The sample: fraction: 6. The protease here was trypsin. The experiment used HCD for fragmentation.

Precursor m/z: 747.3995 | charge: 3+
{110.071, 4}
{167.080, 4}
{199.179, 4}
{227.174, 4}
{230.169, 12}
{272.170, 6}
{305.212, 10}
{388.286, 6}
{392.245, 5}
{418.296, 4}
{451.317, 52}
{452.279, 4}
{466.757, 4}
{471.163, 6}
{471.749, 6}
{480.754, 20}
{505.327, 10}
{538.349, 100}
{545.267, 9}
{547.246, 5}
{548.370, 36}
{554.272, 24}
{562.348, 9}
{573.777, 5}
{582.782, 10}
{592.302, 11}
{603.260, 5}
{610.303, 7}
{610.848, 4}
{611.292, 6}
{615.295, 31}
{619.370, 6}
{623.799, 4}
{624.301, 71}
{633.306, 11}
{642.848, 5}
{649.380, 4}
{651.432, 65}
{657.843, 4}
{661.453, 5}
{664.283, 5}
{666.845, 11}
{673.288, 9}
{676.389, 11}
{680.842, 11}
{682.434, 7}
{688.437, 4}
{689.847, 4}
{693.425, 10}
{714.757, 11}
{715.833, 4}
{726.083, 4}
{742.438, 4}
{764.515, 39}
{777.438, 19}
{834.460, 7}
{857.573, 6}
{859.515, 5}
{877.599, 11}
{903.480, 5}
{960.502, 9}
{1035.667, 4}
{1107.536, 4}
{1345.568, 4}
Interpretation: (+304.21)-SLGGGTGS(+79.97)GM(+15.99)GTLLISK(+304.21) (confidence 75%); else (+304.21)-SLGGGTGS(+79.97)GM(+15.99)GTLLLSK(+304.21) (confidence 20%)
I/L variants: identical fragment masses.
Measured neutral mass: 2239.177 Da
Assigned peaks for the leading candidate: [(199.18, "int(LL-CO)"), (227.17, "int(LL)"), (305.21, "intact tag"), (392.25, "b1"), (451.32, "y1"), (505.33, "b2"), (538.35, "y2"), (562.35, "b3"), (619.37, "b4"), (651.43, "y3"), (676.39, "b5"), (764.52, "y4"), (777.44, "b6"), (834.46, "b7"), (877.60, "y5"), (903.48, "b8-H3PO4"), (960.50, "b9-H3PO4"), (1035.67, "y7"), (1107.54, "b10-H3PO4"), (1345.57, "b12-H2O")]